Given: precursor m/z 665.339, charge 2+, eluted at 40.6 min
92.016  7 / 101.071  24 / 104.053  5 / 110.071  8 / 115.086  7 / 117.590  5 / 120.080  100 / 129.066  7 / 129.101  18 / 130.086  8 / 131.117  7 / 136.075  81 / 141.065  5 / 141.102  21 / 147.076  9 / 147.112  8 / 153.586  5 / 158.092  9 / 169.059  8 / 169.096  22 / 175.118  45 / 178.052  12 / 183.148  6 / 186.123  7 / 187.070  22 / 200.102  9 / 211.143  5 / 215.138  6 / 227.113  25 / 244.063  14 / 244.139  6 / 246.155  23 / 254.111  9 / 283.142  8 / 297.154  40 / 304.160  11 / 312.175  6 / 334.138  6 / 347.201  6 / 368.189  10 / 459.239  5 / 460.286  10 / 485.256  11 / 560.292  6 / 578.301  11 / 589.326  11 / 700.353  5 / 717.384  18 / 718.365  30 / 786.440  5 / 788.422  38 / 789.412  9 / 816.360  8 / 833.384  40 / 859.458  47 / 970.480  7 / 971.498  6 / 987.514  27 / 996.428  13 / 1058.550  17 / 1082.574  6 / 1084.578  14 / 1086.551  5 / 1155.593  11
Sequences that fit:
  SSPAQAAQELTAR [very strong, 99%]
Molecular formula: C54H92N18O21
Theoretical neutral mass: 1328.6684 Da
Bond coverage: 11 of 12
Species: Nitrospira moscoviensis
Assignments:
92.016  7 [?] / 101.071  24 [imm. Q] / 104.053  5 [?] / 110.071  8 [?] / 115.086  7 [?] / 117.590  5 [?] / 120.080  100 [?] / 129.066  7 [?] / 129.101  18 [?] / 130.086  8 [?] / 131.117  7 [?] / 136.075  81 [?] / 141.065  5 [?] / 141.102  21 [?] / 147.076  9 [a2] / 147.112  8 [?] / 153.586  5 [?] / 158.092  9 [y1-NH3] / 169.059  8 [?] / 169.096  22 [?] / 175.118  45 [y1] / 178.052  12 [?] / 183.148  6 [?] / 186.123  7 [?] / 187.070  22 [?] / 200.102  9 [?] / 211.143  5 [?] / 215.138  6 [?] / 227.113  25 [?] / 244.063  14 [?] / 244.139  6 [?] / 246.155  23 [y2] / 254.111  9 [b3-H2O] / 283.142  8 [?] / 297.154  40 [internal PAQ] / 304.160  11 [?] / 312.175  6 [?] / 334.138  6 [?] / 347.201  6 [y3] / 368.189  10 [internal PAQA] / 459.239  5 [?] / 460.286  10 [y4] / 485.256  11 [y9-H2O^2] / 560.292  6 [?] / 578.301  11 [y11^2] / 589.326  11 [y5] / 700.353  5 [y6-NH3] / 717.384  18 [y6] / 718.365  30 [?] / 786.440  5 [?] / 788.422  38 [y7] / 789.412  9 [?] / 816.360  8 [?] / 833.384  40 [?] / 859.458  47 [y8] / 970.480  7 [y9-NH3] / 971.498  6 [?] / 987.514  27 [y9] / 996.428  13 [?] / 1058.550  17 [y10] / 1082.574  6 [?] / 1084.578  14 [?] / 1086.551  5 [?] / 1155.593  11 [y11]

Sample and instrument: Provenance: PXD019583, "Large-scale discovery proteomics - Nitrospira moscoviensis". Sample origin: Nitrospira moscoviensis. Sample details: run type: fraction series; strain: M-1; genome: NZ_CP011801.1; material: cells; medium: NOB mineral salts medium with nitrite; setting: membrane bioreactor, steady state; extract: soluble protein fraction, high pH reversed-phase fractionated; fraction: high pH fraction 3. Proteolysis: trypsin. Analysis was carried out on Q Exactive.